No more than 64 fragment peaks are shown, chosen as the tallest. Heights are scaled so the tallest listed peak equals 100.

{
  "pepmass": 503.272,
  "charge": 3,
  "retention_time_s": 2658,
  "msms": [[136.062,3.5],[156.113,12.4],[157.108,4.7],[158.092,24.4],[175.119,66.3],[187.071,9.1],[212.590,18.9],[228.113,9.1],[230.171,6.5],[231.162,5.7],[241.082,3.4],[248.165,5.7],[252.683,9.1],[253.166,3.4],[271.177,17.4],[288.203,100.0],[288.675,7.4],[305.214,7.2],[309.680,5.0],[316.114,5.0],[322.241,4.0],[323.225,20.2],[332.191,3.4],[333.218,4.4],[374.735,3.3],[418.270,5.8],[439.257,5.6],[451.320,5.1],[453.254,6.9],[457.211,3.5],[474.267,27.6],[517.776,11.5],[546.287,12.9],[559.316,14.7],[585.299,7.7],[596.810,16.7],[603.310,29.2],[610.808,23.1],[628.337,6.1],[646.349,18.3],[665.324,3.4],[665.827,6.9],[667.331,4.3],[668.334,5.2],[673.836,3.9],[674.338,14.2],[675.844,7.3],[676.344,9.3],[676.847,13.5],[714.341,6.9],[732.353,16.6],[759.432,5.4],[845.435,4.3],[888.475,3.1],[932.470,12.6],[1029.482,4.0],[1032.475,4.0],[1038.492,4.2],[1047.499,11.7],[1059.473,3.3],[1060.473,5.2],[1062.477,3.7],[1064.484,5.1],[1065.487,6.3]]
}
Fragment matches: y1 +R (175.119), y2 +L (288.203), y4 +GE (474.267), y5 +E (603.310), y6 +E (732.353), y7 +L (845.435), y8 +S (932.470), y9 +D (1047.499), b1^2 +[TMTpro]-R (231.162), b2^2 +D (288.675), b3^2 +S (332.191), b5^2 +LE (453.254), b6^2 +E (517.776), b7^2 +G (546.287), b8^2 +E (610.808), y1-H2O (157.108), y1-NH3 (158.092), y2-NH3 (271.177), y5-H2O (585.299), y6-H2O (714.341), y9-H2O (1029.482), b2-NH3 (559.316), b3-NH3 (646.349), b4-NH3 (759.432), b5-NH3 (888.475), int(EG) (187.071), int(EEG) (316.114), cleaved tag (305.214)
Candidates, best first:
1. [TMTpro]-RDSLEEGELR - 0.99
Mods: a TMTpro tag on the N-terminus
Chemical formula: C56[13C]7H107N17[15N]2O23
Bond coverage: 9 of 9
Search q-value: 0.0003
Organism: Mus musculus
Order not fixed by the main ion series: none

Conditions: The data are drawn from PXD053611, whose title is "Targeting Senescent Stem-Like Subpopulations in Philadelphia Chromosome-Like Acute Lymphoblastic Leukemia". Species sampled: Mus musculus. Conditions of this sample: run type: fraction series; material: leukemia cells from xenograft; health: CRLF2-rearranged Ph-like B-cell acute lymphoblastic leukemia; treatment: ruxolitinib in vivo; extract: TiO2 phosphopeptide enrichment; mixed channels: ruxolitinib 0, 3, 7, 28, 56 days in two xenograft models; fraction: 20. The digesting enzyme was trypsin. Acquired on Q Exactive HF with HCD.